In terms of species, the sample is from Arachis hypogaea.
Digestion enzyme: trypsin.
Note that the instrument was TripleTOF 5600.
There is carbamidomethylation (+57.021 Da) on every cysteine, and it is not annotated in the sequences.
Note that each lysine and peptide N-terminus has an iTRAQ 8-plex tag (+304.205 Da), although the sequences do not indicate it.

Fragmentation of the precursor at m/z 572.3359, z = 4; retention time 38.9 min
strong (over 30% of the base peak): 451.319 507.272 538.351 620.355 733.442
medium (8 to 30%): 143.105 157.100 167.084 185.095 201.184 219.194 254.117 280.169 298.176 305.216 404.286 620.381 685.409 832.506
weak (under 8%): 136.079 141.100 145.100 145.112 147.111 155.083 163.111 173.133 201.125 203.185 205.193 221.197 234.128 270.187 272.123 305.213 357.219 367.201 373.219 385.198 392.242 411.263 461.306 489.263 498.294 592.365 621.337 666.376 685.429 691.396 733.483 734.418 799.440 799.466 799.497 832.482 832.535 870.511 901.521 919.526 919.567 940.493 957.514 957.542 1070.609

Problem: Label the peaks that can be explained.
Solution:
- y1, 451.319
- y2, 538.351
- y3, 685.409
- y4, 799.466
- y5, 870.511
- y6, 957.542
- y7, 1070.609
- b1, 392.242
- b2, 507.272
- b3, 620.355
- b4, 733.442
- b5, 832.506
- b6, 919.526
- y6-NH3, 940.493
- b2-H2O, 489.263
- b6-H2O, 901.521
- a3, 592.365
- SI internal, 201.125
- SPS internal, 272.123
- PSI internal, 298.176
- PSIL internal, 411.263
- PSILS internal, 498.294
- cleaved tag, 305.213

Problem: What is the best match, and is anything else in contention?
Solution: SDIIVSPSILSANFSK (near certain)

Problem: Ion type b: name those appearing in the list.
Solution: b1, b2, b3, b4, b5 and b6.

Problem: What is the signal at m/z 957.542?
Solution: The m/z 957.542 peak is y6, meaning the last 6 residues (SANFSK), charge 1+.

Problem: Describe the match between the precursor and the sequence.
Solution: From the calculated m/z, 572.3346, an error of +2.3 ppm follows.